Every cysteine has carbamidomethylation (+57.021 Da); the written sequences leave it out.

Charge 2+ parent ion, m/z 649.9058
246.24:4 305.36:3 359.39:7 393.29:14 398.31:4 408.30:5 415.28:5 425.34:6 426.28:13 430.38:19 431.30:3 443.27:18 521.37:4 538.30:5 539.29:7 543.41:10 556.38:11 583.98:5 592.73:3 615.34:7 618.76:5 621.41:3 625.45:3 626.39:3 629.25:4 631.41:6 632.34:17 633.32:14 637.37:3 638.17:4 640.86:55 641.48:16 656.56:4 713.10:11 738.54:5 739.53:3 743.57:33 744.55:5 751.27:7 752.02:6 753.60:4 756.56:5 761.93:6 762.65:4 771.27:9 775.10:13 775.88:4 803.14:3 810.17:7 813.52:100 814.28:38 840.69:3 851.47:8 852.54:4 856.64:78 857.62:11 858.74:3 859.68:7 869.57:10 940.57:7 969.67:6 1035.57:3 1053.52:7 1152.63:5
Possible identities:
1. GGTNIISLLAIVK - 0.99
Modified residues: none | Chemical formula: C59H107N15O17 | Monoisotopic mass: 1297.7969 Da | Precursor error: +0.1 ppm | Explained intensity: 49% | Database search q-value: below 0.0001 | Source protein: non-specific serine/threonine protein kinase (CGI_10009680, K1PUX5) | Location: 88-100 | Organism: Magallana gigas | Precursor neutral mass: 1297.797 Da | Order not shown by the fragments: G2-N4, V12-K13
Ion assignments: y2+ = 246.24, y3+ = 359.39, a5+ = 415.28, b5-H2O+ = 425.34, b5-NH3+ = 426.28, y4+ = 430.38, y4+ isotope = 431.30, b5+ = 443.27, b6-H2O+ = 538.30, b6-NH3+ = 539.29, y5+ = 543.41, b6+ = 556.38, y12++ = 621.41, b7-H2O+ = 625.45, b7-NH3+ = 626.39, p-H2O++ = 640.86, y6+ = 656.56, b8-H2O+ = 738.54, y7+ = 743.57, y7+ isotope = 744.55, b8+ = 756.56, b9-H2O+ = 851.47, y8+ = 856.64, y8+ isotope = 857.62, b9+ = 869.57, b10+ = 940.57, y9+ = 969.67

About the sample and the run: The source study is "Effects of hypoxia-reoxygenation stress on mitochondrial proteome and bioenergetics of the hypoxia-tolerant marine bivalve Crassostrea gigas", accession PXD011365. In terms of species, the sample is from Magallana gigas. Sample details: material: gill mitochondria; extract: phosphoprotein-enriched mitochondrial proteins. Proteins were proteolysed with trypsin. Low-resolution MS/MS; allow 0.5 m/z on fragment masses.